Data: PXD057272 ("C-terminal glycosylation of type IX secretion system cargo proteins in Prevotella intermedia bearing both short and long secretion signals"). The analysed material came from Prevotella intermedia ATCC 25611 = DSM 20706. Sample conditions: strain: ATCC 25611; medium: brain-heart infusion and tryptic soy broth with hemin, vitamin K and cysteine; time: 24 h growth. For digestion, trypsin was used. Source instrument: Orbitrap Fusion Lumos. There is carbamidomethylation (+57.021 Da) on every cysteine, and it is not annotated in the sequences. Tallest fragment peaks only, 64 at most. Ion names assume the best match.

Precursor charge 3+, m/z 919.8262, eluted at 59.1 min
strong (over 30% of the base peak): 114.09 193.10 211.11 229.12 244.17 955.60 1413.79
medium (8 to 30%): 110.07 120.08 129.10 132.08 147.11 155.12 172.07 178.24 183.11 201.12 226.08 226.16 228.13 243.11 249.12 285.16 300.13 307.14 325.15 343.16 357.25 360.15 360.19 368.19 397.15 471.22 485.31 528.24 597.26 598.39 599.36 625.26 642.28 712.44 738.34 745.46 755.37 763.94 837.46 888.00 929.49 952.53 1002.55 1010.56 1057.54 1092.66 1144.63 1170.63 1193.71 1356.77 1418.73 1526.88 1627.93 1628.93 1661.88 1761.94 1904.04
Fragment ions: 147.11 [y(1) +K], 244.17 [y(2) +P], 357.25 [y(3) +L], 485.31 [y(4) +Q], 598.39 [y(5) +L], 745.46 [y(6) +F], 955.60 [y(8) +PI], 1092.66 [y(9) +H], 1193.71 [y(10) +T], 1356.77 [y(11) +Y], 1413.79 [y(12) +G], 1526.88 [y(13) +L], 763.94 [y(13)^2+], 1627.93 [y(14) +T], 888.00 [y(15)^2+ +F], 1904.04 [y(16) +E], 952.53 [y(16)^2+], 229.12 [b(2) +[Acetyl]-VS], 343.16 [b(3) +N], 471.22 [b(4) +Q], 528.24 [b(5) +G], 642.28 [b(6) +N], 755.37 [b(7) +L], 129.10 [y(1)-18], 226.16 [y(2)-18], 211.11 [b(2)-18], 325.15 [b(3)-18], 625.26 [b(6)-17], 738.34 [b(7)-17], 114.09 [a(1)], 201.12 [a(2)], 172.07 [int GN], 228.13 [int NL], 243.11 [int NQ], 249.12 [int FT], 285.16 [int GNL], 300.13 [int NQG], 599.36 [int PIFLQ], 712.44 [int PIFLQL], 110.07 [imm. H], 120.08 [imm. F], 1628.93 [y(14) isotope]
Interpretation: [Acetyl]-VSNQGNLVEFTLGYTHPIFLQLPK (fairly high, 90%)
Protein: Large ribosomal subunit protein uL6 (rplF, A0A2A6EDS4)
Organism: Prevotella intermedia
Order not shown by the fragments: V1-S2, P17-I18